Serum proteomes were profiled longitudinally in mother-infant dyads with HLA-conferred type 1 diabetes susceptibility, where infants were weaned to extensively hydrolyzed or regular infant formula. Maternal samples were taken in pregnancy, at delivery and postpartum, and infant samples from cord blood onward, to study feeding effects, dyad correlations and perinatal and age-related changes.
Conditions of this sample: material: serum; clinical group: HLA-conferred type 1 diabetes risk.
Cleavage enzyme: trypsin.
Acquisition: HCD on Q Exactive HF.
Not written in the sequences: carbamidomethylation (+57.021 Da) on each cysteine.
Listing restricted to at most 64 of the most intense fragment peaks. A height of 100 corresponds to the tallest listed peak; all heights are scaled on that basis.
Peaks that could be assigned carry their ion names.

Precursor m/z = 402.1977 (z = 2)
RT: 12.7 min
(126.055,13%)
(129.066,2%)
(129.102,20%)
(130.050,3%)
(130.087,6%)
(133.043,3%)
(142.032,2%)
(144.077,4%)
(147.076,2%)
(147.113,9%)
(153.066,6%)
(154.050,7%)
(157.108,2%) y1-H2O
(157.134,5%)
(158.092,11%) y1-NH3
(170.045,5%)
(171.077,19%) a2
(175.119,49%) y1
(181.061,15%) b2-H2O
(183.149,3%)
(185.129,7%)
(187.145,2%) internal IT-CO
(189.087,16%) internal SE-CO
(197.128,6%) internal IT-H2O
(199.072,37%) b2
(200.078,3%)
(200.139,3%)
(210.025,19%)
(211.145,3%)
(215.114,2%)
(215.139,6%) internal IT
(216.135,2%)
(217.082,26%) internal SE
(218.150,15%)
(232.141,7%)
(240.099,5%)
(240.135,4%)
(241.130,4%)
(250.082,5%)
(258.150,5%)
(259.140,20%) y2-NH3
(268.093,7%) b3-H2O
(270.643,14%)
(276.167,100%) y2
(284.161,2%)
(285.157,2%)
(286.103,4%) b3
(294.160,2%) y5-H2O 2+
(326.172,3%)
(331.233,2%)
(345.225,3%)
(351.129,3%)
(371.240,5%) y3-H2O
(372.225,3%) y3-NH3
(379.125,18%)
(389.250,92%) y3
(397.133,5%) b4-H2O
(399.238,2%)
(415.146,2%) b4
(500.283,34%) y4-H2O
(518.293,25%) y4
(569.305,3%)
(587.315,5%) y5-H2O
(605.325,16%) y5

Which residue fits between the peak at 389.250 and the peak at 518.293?
The separation is 129.043, consistent with glutamate (E) at residue mass 129.043.

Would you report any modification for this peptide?
Yes, as follows: cyclisation to pyroglutamate on the N-terminus.

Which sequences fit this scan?
* [Gln->pyro-Glu]-QSSEITR [very high]

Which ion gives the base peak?
That's y2 at m/z 276.167, in other words the last 2 residues (TR), charge 1+.